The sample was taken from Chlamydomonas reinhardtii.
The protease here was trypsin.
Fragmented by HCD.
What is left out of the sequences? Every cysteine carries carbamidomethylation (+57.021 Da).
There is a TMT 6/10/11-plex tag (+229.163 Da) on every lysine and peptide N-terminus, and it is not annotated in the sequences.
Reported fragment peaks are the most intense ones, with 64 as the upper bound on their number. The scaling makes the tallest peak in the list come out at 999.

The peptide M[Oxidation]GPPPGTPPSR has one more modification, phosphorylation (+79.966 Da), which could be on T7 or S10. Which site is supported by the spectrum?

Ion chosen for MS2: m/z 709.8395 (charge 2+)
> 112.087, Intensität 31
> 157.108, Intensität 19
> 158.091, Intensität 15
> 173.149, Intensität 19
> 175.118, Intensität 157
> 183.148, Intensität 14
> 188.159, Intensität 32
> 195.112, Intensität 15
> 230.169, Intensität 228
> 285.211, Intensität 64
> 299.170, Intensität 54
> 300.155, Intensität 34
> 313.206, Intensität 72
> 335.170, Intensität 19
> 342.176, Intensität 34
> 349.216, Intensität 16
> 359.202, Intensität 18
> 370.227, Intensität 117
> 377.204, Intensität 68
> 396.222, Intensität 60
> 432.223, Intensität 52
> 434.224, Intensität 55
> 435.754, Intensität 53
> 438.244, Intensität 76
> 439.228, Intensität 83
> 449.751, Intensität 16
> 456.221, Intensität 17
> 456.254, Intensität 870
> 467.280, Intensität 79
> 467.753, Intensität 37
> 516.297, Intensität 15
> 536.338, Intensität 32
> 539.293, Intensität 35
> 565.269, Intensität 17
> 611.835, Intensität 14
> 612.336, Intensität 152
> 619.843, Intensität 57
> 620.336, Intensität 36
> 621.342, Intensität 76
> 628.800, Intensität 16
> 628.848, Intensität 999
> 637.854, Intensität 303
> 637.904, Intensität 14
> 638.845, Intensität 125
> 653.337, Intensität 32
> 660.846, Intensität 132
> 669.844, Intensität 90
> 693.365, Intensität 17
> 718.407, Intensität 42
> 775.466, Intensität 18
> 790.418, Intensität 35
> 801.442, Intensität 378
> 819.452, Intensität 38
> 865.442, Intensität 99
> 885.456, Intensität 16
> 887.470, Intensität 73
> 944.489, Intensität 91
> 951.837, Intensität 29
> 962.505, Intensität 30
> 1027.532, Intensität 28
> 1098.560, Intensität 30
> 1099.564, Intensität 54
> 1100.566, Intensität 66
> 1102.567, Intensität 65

A fit to y3 at 359.202 and y4 at 456.254 is obtained with T7 and not with S10. The site is T7: M[Oxidation]GPPPGT[Phospho]PPSR.

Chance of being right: 99%
Assignments: 112.09: R-NH3 immonium, 157.11: y1-H2O, 158.09: y1-NH3, 175.12: y1, 230.17: whole tag, 342.18: y3-NH3, 359.20: y3, 370.23: b2-CH4SO, 377.20: b1, 434.22: b2, 438.24: y4-H2O, 439.23: y4-NH3, 456.25: y4, 467.28: b3-CH4SO, 539.29: y5-H3PO4, 660.85: p-H3PO4(2+), 693.37: y7-H3PO4, 718.41: b6-CH4SO, 790.42: y8-H3PO4, 865.44: b7-H3PO4, 887.47: y9-H3PO4, 944.49: y10-H3PO4